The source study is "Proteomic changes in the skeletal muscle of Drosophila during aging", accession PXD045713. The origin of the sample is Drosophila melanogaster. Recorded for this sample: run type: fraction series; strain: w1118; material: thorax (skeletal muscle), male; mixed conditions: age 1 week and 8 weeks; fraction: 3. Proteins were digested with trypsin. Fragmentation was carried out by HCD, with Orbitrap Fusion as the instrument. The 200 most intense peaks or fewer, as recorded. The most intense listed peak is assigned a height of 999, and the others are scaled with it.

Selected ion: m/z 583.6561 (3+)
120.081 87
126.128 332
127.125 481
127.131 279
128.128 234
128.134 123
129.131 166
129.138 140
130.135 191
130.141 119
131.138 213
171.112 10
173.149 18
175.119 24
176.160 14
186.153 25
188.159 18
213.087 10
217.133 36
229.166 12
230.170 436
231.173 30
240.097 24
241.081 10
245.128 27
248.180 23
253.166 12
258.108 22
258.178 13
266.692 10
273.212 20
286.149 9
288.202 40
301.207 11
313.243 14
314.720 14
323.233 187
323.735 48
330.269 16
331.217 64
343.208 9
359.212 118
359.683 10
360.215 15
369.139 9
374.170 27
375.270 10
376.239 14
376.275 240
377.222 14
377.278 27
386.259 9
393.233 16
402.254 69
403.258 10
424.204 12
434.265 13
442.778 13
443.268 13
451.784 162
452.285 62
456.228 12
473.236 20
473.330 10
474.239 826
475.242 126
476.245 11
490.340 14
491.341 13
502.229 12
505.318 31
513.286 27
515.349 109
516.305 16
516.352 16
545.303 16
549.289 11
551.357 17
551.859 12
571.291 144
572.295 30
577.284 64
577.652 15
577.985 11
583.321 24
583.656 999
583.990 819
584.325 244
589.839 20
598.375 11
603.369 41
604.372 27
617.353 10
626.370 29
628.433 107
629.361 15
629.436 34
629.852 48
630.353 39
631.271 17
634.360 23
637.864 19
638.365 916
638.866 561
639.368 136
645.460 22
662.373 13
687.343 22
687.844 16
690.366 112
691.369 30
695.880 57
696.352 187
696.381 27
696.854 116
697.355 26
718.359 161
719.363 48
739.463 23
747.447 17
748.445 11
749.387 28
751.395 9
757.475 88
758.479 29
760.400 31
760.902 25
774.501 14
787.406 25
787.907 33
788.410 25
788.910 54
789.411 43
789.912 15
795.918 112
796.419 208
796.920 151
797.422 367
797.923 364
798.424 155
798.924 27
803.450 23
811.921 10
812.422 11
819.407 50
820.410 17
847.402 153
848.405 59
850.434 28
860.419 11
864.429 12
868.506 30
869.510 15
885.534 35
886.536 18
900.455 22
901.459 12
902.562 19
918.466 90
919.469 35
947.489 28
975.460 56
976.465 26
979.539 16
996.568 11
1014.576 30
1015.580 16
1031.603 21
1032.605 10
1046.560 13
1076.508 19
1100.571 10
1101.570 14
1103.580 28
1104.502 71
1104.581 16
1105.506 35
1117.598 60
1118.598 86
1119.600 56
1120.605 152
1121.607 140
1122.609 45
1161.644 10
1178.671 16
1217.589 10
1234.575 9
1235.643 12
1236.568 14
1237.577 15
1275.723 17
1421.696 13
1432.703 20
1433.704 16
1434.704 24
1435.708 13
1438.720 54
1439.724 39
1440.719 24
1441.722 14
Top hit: (+229.16)-EDPFEQELRK(+229.16) (secure)
PTMs: a TMT 6/10/11-plex tag on the N-terminus and a TMT 6/10/11-plex tag on K10
Calculated mass: 1747.9510 Da
Precursor mass error: -2.6 ppm
Cleavages seen: 9 of 9
Annotated peaks: 120.081 (immonium F), 126.128 (tag reporter), 127.125 (tag reporter), 127.131 (tag reporter), 128.128 (tag reporter), 128.134 (tag reporter), 129.131 (tag reporter), 129.138 (tag reporter), 130.135 (tag reporter), 130.141 (tag reporter), 131.138 (tag reporter), 213.087 (internal DP), 217.133 (internal PF-CO), 230.170 (whole tag), 231.173 (whole tag+i), 240.097 (internal EQ-H2O), 245.128 (internal PF), 258.108 (internal EQ), 258.178 (y2-NH3²⁺), 266.692 (y2²⁺), 314.720 (y3-NH3²⁺), 323.233 (y3²⁺), 323.735 (y3²⁺+i), 331.217 (a1), 359.212 (b1), 360.215 (b1+i), 374.170 (internal PFE), 376.275 (y1), 377.278 (y1+i), 442.778 (y5-H2O²⁺), 443.268 (y5-NH3²⁺), 451.784 (y5²⁺), 452.285 (y5²⁺+i), 456.228 (b2-H2O), 474.239 (b2), 475.242 (b2+i), 476.245 (b2+2i), 502.229 (internal PFEQ), 515.349 (y2-NH3), 516.305 (y6²⁺), 516.352 (y2-NH3+i), 571.291 (b3), 572.295 (b3+i), 577.652 (precursor-H2O³⁺), 577.985 (precursor-H2O³⁺+i), 583.656 (precursor³⁺), 583.990 (precursor³⁺+i), 584.325 (precursor³⁺+2i), 589.839 (y7²⁺), 628.433 (y3-NH3), 629.361 (y8-H2O²⁺), 629.436 (y3-NH3+i), 629.852 (y8-NH3²⁺), 630.353 (y8-NH3²⁺+i), 631.271 (internal PFEQE), 638.365 (y8²⁺), 638.866 (y8²⁺+i), 639.368 (y8²⁺+2i), 645.460 (y3), 687.343 (b9²⁺), 687.844 (b9²⁺+i), 690.366 (a4), 691.369 (a4+i), 695.880 (y9²⁺), 696.381 (y9²⁺+i), 718.359 (b4), 719.363 (b4+i), 757.475 (y4-NH3), 758.479 (y4-NH3+i), 774.501 (y4), 819.407 (a5), 820.410 (a5+i), 847.402 (b5), 848.405 (b5+i), 885.534 (y5-NH3), 886.536 (y5-NH3+i), 902.562 (y5), 975.460 (b6), 976.465 (b6+i), 1014.576 (y6-NH3), 1015.580 (y6-NH3+i), 1031.603 (y6), 1032.605 (y6+i), 1076.508 (a7), 1104.502 (b7), 1105.506 (b7+i), 1161.644 (y7-NH3), 1178.671 (y7), 1217.589 (b8), 1275.723 (y8)